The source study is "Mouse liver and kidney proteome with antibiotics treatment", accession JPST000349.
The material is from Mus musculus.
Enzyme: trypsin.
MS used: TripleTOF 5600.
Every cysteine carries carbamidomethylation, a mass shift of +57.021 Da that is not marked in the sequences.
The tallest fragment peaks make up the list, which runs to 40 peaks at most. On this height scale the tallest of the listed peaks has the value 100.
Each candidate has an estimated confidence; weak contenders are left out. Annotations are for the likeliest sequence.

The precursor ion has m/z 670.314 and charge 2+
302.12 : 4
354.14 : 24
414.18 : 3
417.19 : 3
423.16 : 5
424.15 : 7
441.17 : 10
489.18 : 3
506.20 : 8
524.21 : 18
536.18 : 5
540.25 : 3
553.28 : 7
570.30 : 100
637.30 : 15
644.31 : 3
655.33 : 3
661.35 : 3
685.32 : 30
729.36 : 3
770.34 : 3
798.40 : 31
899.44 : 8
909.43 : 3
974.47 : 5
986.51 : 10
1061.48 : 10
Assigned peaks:
354.14  b3
417.19  int. STLD
423.16  b4-H2O
424.15  b4-NH3
441.17  b4
524.21  b5-H2O
553.28  y5-NH3
570.30  y5
637.30  b6-H2O
685.32  y6
770.34  b7
798.40  y7
899.44  y8
Peptide call: [Gln->pyro-Glu]-QNQSTLDPNSPR
Posterior probability: 90%
Close rivals: -
Modifications: cyclisation to pyroglutamate on the N-terminus
Formula: C54H86N18O22
Calculated mass: 1338.6164 Da
Cleavages seen: 5 of 11
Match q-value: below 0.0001
Source protein: Cytochrome P450 2A12 (Cyp2a12, P56593)
Position in protein: 253-264